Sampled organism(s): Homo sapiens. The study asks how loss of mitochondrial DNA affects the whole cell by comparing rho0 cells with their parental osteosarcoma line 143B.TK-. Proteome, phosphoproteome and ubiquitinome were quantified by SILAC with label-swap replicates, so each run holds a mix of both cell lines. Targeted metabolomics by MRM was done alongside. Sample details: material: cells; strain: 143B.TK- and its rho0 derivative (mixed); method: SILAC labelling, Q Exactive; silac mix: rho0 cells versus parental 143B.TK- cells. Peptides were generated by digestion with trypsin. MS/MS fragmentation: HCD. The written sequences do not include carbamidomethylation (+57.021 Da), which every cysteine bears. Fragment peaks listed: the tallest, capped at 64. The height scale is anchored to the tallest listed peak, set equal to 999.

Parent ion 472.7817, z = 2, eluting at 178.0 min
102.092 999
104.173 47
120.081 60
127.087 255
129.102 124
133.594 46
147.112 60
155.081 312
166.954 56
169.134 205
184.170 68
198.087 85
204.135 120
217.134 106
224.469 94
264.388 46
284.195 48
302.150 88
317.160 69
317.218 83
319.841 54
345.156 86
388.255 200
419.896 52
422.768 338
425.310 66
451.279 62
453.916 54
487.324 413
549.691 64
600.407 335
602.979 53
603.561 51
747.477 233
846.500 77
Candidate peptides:
1. [+43.0058]-GPFLVALGK | 99%
Modifications: carbamylation on the N-terminus | Elemental formula: C45H73N11O11 | Bonds covered: 8 of 8 | Protein: PDZ and LIM domain protein 5 (PDLIM5, Q96HC4) | Residues: 429-437 | Taxon: Homo sapiens | Measured neutral mass: 943.549 Da
Peak identities: 120.08 -> imm(F), 129.10 -> y1-H2O, 147.11 -> y1, 198.09 -> b2, 204.14 -> y2, 284.20 -> LVA internal, 317.16 -> a3, 317.22 -> y3, 345.16 -> b3, 388.26 -> y4, 422.77 -> y8++, 487.32 -> y5, 600.41 -> y6, 747.48 -> y7